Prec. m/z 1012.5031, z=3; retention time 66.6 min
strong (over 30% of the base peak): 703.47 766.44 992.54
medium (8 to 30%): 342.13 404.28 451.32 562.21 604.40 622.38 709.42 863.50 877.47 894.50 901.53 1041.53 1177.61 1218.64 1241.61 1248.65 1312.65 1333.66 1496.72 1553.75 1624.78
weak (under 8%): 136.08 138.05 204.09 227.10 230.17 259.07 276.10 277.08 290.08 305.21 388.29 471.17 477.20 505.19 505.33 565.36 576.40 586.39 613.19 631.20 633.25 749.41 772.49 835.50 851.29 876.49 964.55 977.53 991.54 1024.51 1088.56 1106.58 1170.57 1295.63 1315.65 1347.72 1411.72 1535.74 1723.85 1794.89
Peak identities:
m/z 136.08: imm Y
m/z 227.10: internal EP
m/z 259.07: internal EM(+15.99)-H2O
m/z 276.10: internal M(+15.99)Q
m/z 277.08: internal EM(+15.99)
m/z 290.08: internal C(+57.02)E
m/z 305.21: intact tag
m/z 342.13: internal PED
m/z 404.28: b1
m/z 451.32: y1
m/z 471.17: internal EPED
m/z 505.19: internal PEDY
m/z 505.33: b2
m/z 562.21: internal PEDYG
m/z 565.36: y2
m/z 576.40: a3
m/z 586.39: b3-H2O
m/z 604.40: b3
m/z 622.38: y3
m/z 633.25: internal PEDYGA
m/z 703.47: b4
m/z 709.42: y4
m/z 749.41: y5-NH3
m/z 766.44: y5
m/z 835.50: a5
m/z 863.50: b5
m/z 876.49: y6-H2O
m/z 877.47: y6-NH3
m/z 894.50: y6
m/z 964.55: a6
m/z 977.53: y7-CH4SO
m/z 992.54: b6
m/z 1024.51: y7-NH3
m/z 1041.53: y7
m/z 1106.58: y8-CH4SO
m/z 1170.57: y8
m/z 1177.61: y9-CH4SO
m/z 1218.64: b8
m/z 1241.61: y9
m/z 1248.65: y10-CH4SO
m/z 1295.63: y10-NH3
m/z 1312.65: y10
m/z 1315.65: b9-H2O
m/z 1333.66: b9
m/z 1347.72: y11-CH4SO
m/z 1411.72: y11
m/z 1496.72: b10
m/z 1535.74: b11-H2O
m/z 1553.75: b11
m/z 1624.78: b12
m/z 1723.85: b13
m/z 1794.89: b14
Top hit: (+304.21)-VTVVC(+57.02)EPEDYGAVAAEM(+15.99)QGSGNK(+304.21)
Est. probability: 0.99
Chemical formula: C116[13C]14H209N29[15N]4O45S2
Theoretical neutral mass: 3034.4873 Da
Error: +0.1 ppm
Cleavages seen: 21 of 22
Precursor neutral mass: 3034.487 Da
Order taken from the database: P7-E8

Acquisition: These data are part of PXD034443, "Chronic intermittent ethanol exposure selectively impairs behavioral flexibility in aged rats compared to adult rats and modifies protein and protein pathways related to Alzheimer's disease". The sample analysed here came from Rattus norvegicus. Recorded for this sample: material: hippocampus; time: young adult (8 weeks old at start); tmt mix: ethanol gavage and water gavage rats; fraction: 17. The peptides result from digestion with trypsin. Data acquired on Q Exactive HF.